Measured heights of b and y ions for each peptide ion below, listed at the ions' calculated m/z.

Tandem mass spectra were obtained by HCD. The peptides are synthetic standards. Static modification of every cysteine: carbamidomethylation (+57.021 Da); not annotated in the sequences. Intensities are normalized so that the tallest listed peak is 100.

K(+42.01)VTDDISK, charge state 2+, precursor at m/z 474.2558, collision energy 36
777.399 31 (y7)
678.330 100 (y6)
601.283 7 (b5)
577.283 13 (y5)
462.256 28 (y4)
371.229 7 (b3)
347.229 31 (y3)
270.181 26 (b2)
234.145 90 (y2)
147.113 28 (y1)

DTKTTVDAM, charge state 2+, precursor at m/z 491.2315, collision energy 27
832.405 21 (b8)
765.381 10 (y7)
761.368 49 (b7)
646.341 15 (b6)
547.272 8 (b5)
446.225 6 (b4)
416.706 2 (b8++)
381.187 9 (b7++)
345.177 4 (b3)
336.122 5 (y3)
221.095 34 (y2)
217.082 8 (b2)
150.058 100 (y1)

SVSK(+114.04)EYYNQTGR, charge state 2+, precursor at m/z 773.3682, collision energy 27
1359.629 24 (y10)
1314.596 4 (b10)
1272.597 11 (y9)
1213.548 4 (b9)
1030.459 82 (y8)
971.447 8 (b7)
901.416 71 (y7)
808.384 11 (b6)
738.353 53 (y6)
729.852 4 (y11++)
680.318 100 (y10++)
645.320 14 (b5)
636.802 22 (y9++)
575.290 34 (y5)
516.278 8 (b4)
461.247 12 (y4)
333.188 18 (y3)
232.140 14 (y2)
187.108 12 (b2)
175.119 5 (y1)

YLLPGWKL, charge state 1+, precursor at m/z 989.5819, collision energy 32
858.487 2 (b7)
730.392 4 (b6)
713.434 14 (y6)
600.350 100 (y5)
544.313 2 (b5)
503.298 5 (y4)
446.276 8 (y3)
390.239 3 (b3)
277.155 20 (b2)
260.197 17 (y2)